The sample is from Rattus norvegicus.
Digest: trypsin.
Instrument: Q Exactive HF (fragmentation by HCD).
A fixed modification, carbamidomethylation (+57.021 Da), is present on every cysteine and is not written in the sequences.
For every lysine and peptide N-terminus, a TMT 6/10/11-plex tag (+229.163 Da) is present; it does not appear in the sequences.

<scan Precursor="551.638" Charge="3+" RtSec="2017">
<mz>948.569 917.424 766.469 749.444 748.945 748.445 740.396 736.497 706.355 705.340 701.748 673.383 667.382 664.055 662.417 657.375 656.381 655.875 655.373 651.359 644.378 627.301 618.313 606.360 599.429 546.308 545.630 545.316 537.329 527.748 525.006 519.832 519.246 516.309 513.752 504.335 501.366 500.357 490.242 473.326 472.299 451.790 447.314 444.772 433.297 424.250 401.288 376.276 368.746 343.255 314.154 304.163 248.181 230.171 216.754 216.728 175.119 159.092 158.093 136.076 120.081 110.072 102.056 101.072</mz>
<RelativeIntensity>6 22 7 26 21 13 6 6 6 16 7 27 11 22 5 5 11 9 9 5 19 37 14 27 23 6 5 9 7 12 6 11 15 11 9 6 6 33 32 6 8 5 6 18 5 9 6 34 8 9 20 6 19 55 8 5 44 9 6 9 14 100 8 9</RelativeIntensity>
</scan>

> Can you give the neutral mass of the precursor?
The calculation (m/z − 1.00728) × 3 returns 1651.892 Da.

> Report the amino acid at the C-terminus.
That is arginine (R).

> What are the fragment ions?
175.119 -> y1 +R, 401.288 -> y3 +LL, 500.357 -> y4 +V, 599.429 -> y5 +V, 368.746 -> y6^2+ +H, 948.569 -> y8 +PD, 519.246 -> b2 +CE, 618.313 -> b3 +V, 705.340 -> b4 +S, 917.424 -> b6 +PD, 527.748 -> b7^2+ +H, 158.093 -> y1-17, 545.630 -> precursor-18^3+, 102.056 -> imm E, 110.072 -> imm H, 230.171 -> tag ion

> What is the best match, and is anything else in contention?
- CEVSPDHVVLLR [0.99]

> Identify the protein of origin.
Protein cordon-bleu (Cobl, D3ZUI5), residues 172 to 183 (shared; other genes: 1).

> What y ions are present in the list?
y1, y3, y4, y5, y6 and y8.

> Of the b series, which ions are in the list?
b2, b3, b4, b6 and b7.